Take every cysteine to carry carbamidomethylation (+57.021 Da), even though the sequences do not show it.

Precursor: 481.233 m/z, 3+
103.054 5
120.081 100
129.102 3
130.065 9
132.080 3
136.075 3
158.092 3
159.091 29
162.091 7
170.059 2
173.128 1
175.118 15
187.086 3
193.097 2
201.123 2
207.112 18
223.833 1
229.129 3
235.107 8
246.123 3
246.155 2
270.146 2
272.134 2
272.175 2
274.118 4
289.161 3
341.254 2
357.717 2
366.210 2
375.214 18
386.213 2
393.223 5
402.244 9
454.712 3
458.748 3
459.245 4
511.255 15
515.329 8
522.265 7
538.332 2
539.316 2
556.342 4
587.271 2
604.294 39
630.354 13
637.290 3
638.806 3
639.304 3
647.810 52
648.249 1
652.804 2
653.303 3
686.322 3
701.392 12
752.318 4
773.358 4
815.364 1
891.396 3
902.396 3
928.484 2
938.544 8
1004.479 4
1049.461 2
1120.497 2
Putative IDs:
1. FSWLRDDEFAR (prob. 0.99)
Modifications: none
Molecular formula: C66H92N18O19
Calculated monoisotopic mass: 1440.6786 Da
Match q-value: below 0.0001
Residues whose order the peaks leave open: none
Interpreted peaks:
mz,ion
120.08,F immonium
158.09,y1-NH3
159.09,W immonium
175.12,y1
207.11,a2
229.13,y2-NH3
235.11,b2
246.12,internal-SW-CO
246.16,y2
272.13,internal-RD
274.12,internal-SW
375.21,y3-H2O
393.22,y3
454.71,y7²⁺
511.26,y8²⁺
522.27,y4
604.29,y9²⁺
637.29,y5
638.81,y10-H2O²⁺
639.30,y10-H2O²⁺ 13C
647.81,y10²⁺
752.32,y6
891.40,y7-NH3
1004.48,y8-NH3
1049.46,b8

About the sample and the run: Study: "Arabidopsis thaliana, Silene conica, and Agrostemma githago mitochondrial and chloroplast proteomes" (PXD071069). The study asks how loss of mitochondrial tRNA and ribosomal protein genes has reshaped the mitochondrial translation machinery, by comparing proteomes of purified mitochondria, purified chloroplasts and total leaf tissue across flowering plants with different mitochondrial gene content. Two biological replicates were taken per species and sample type. This subset holds the Arabidopsis thaliana purified chloroplast replicates. Experimental condition: organism: Arabidopsis thaliana; strain: Col-0; material: purified chloroplasts from rosette leaves; time: about 9 weeks after sowing; medium: potting mix, short day (10 h light); extract: PreOmics iST lysis, S-trap tryptic digest. The enzyme used for digestion was trypsin. Spectra from Q Exactive HF, fragmentation method HCD.